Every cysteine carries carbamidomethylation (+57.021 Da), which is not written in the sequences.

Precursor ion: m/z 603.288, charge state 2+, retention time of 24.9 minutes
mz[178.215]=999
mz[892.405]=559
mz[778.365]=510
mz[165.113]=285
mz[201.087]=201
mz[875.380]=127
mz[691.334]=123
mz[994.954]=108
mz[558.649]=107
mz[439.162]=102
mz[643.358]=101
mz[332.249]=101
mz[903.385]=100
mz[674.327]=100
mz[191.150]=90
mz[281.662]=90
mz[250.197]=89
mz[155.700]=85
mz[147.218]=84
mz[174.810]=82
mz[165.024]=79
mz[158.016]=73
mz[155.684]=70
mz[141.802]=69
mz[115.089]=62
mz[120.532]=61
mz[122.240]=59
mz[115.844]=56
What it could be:
* EALNSCNK(gg)R (prob. 0.99)
Elemental formula: C46H80N18O18S; Explained intensity: 33%; Backbone bonds with an ion: 4 of 8; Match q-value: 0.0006; Source protein: Nucleolin (NCL, P19338); Position in protein: 538-546; Residues whose order the peaks leave open: E1-A2, C6-R9
Identified fragments:
m/z 691.334: y4
m/z 778.365: y5
m/z 892.405: y6
m/z 201.087: b2
m/z 875.380: y6-NH3

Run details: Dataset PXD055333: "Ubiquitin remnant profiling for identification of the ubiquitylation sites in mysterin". Derived from Homo sapiens. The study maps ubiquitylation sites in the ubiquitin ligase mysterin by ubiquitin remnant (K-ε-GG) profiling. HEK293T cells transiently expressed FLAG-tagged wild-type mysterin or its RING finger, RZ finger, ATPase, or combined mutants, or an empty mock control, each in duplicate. Sample conditions: strain: HEK293T; material: cells; genotype: mysterin RING finger mutant (H4014N) overexpression; extract: K-ε-GG ubiquitin remnant peptide enrichment. For digestion, trypsin was used. How were the spectra acquired? On Orbitrap Fusion Lumos, using HCD.